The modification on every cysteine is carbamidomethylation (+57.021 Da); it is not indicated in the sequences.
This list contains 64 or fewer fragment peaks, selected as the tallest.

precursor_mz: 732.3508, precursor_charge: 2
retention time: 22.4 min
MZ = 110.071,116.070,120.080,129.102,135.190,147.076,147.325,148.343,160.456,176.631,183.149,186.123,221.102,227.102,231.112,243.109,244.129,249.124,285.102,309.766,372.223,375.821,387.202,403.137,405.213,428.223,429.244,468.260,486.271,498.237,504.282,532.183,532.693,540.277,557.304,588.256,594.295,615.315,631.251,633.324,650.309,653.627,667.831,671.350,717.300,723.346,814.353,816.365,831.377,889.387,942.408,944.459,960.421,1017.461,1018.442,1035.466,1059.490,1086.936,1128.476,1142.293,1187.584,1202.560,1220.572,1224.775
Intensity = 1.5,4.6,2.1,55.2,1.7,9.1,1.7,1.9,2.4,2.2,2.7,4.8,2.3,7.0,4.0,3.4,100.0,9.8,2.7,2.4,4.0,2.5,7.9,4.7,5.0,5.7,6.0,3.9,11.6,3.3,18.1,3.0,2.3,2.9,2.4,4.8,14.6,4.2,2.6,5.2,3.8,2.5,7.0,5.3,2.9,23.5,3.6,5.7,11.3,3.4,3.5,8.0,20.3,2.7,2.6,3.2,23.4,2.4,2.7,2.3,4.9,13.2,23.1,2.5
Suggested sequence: EFKVECNQGKPQ (very high)
Mods: only the fixed ones | Theoretical neutral mass: 1462.6875 Da | Precursor mass error: -0.3 ppm | Explained intensity: 73% | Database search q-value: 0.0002 | Neutral mass: 1462.687 Da | Specificity: one end was not made by the enzyme | Residues whose order the peaks leave open: none
Peaks accounted for:
  120.080 imm. F
  147.076 y(1)
  186.123 int GK
  227.102 y(2)-NH3
  243.109 int NQ
  244.129 y(2)
  249.124 a(2)
  372.223 y(3)
  387.202 b(3)-H2O
  403.137 int CNQ
  405.213 b(3)
  428.223 int NQGK
  429.244 y(4)
  486.271 b(4)-H2O
  504.282 b(4)
  532.183 int ECNQ
  540.277 y(5)-NH3
  557.304 y(5)
  594.295 y(10) 2+
  615.315 b(5)-H2O
  633.324 b(5)
  650.309 b(11)-H2O 2+
  667.831 y(11) 2+
  671.350 y(6)
  723.346 prec-H2O 2+
  814.353 y(7)-NH3
  831.377 y(7)
  889.387 b(7)-H2O
  942.408 y(8)-H2O
  960.421 y(8)
  1059.490 y(9)
  1187.584 y(10)
  1202.560 b(10)-H2O
  1220.572 b(10)

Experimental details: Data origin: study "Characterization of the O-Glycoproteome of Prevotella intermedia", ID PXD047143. Origin (species): Prevotella intermedia ATCC 25611 = DSM 20706. Experimental condition: strain: ATCC 25611. The protein sample was treated with trypsin for digestion. Spectra from Orbitrap Fusion Lumos.